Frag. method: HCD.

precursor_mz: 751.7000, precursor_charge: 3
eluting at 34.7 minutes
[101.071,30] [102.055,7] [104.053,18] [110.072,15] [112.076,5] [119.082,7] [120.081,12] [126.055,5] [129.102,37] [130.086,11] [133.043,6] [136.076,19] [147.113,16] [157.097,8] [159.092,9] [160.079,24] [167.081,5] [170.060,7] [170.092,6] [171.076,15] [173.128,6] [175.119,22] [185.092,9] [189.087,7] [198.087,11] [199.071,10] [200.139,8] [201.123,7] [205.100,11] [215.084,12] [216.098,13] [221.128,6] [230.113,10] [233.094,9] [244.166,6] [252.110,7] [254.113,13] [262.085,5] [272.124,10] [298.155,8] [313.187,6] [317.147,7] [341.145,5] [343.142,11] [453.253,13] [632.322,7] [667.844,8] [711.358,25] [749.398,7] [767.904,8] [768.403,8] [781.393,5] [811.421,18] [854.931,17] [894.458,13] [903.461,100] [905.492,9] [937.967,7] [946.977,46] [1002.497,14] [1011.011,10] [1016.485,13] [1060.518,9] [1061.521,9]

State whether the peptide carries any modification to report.
Yes, this peptide has carbamidomethylation on C20.

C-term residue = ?
R (arginine).

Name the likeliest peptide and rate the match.
* MTQSPSSLSASVGDRVTITC(+57.02)R (confidence 99%)

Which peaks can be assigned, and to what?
{"y_1": 175.12, "y_6": 749.40, "y_7": 905.49, "y_7^2": 453.25, "y_11^2": 632.32, "y_12^2": 667.84, "y_13^2": 711.36, "y_14^2": 767.90, "y_15^2": 811.42, "y_16^2": 854.93, "y_17^2": 903.46, "y_18^2": 946.98, "y_19^2": 1011.01, "y_20^2": 1061.52, "b_2": 233.09, "y_9-NH3": 1060.52, "y_17-H2O^2": 894.46, "y_18-H2O^2": 937.97, "b_2-H2O": 215.08, "b_3-H2O": 343.14, "a_2": 205.10, "internal VG-CO": 129.10, "internal VG": 157.10, "internal SP-H2O": 167.08, "internal SL-CO": 173.13, "internal SP": 185.09, "internal QS-H2O": 198.09, "internal SL": 201.12, "internal QS": 216.10, "internal TQ": 230.11, "internal SPS-H2O": 254.11, "internal TC(+57.02)": 262.09, "internal SPS": 272.12, "internal TQS": 317.15, "imm Q": 101.07, "imm M": 104.05, "imm C(cam)": 133.04, "y_14^2 M+1": 768.40}

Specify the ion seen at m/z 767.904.
The peak at m/z 767.904 is assigned to y_14^2, which represents the last 14 residues (LSASVGDRVTITCR), charge 2+.

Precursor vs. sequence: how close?
The m/z should be 751.7036 in theory, so the error is -4.8 ppm.

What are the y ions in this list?
y1, y6, y7, y11, y12, y13, y14, y15, y16, y17, y18, y19 and y20.

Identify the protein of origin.
Immunoglobulin kappa variable 1D-16 (IGKV1D-16, P01601), residues 26 to 46 (other genes whose proteins hold it: 6).